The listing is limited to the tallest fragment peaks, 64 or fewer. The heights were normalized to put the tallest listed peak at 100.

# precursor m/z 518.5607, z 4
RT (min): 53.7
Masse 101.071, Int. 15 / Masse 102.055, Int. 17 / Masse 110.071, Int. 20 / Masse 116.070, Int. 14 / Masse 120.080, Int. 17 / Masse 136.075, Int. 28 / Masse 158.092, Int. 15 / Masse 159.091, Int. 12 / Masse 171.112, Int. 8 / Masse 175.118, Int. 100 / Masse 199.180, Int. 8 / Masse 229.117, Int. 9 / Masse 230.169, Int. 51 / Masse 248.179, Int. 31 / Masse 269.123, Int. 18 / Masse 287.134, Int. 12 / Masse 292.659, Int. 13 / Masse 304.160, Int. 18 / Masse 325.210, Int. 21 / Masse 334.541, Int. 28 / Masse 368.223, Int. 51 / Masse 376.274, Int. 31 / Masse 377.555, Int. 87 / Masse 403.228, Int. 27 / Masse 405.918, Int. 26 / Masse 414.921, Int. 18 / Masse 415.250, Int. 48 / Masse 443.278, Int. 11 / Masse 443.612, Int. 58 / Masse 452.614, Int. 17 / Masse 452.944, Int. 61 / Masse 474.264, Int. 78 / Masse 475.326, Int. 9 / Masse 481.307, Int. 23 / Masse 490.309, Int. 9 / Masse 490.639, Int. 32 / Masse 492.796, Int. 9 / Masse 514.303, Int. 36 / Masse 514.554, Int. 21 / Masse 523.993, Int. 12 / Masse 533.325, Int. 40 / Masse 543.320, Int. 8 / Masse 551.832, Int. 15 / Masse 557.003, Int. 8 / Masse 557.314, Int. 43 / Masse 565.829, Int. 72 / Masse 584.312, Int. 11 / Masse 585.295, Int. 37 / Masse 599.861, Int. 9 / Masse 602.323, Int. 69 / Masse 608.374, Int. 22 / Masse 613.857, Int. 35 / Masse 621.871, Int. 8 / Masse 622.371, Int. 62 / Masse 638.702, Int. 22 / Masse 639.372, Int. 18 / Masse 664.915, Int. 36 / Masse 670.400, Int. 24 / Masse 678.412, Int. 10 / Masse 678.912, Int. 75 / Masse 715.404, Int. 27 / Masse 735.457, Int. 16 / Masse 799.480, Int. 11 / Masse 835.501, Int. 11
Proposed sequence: (tmt)-ERK(tmt)EELLIQAVER
Certainty: 99%
Modified residues: a TMT 6/10/11-plex tag on the N-terminus and a TMT 6/10/11-plex tag on K3; Monoisotopic mass: 2070.2203 Da; Precursor error: -3.2 ppm; Backbone bonds with an ion: 9 of 12; From protein: ESF1 homolog (Esf1, Q3V1V3); Protein positions: 792-804; Measured neutral mass: 2070.214 Da; Residues the ladder does not order: E1-E4
Annotation: 175.12 [y1] | 377.56 [b5^3] | 474.26 [y4] | 678.91 [b7^2] | 565.83 [b5^2] | 602.32 [y5] | 622.37 [b6^2] | 452.94 [b7^3] | 230.17 [tag ion] | 415.25 [b6^3] | 557.31 [b5-NH3^2] | 533.33 [b9^3] | 585.30 [y5-NH3] | 514.30 [p-NH3^4] | 613.86 [b6-NH3^2] | 490.64 [b8^3] | 334.54 [b4^3] | 403.23 [y3] | 715.40 [y6] | 670.40 [b7-NH3^2] | 514.55 [p-NH3^4 iso1] | 304.16 [y2] | 102.06 [immonium E] | 735.46 [b8^2] | 158.09 [y1-NH3] | 101.07 [immonium Q] | 292.66 [y5-H2O^2] | 287.13 [y2-NH3] | 799.48 [b9^2] | 584.31 [y5-H2O] | 492.80 [b4-NH3^2] | 229.12 [internal-VE] | 171.11 [internal-AV] | 557.00 [b10^3]

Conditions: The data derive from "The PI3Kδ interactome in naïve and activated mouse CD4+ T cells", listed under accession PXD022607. Material from Mus musculus was analysed. For digestion, trypsin was used. The instrument was Q Exactive Plus, and the fragmentation method was HCD.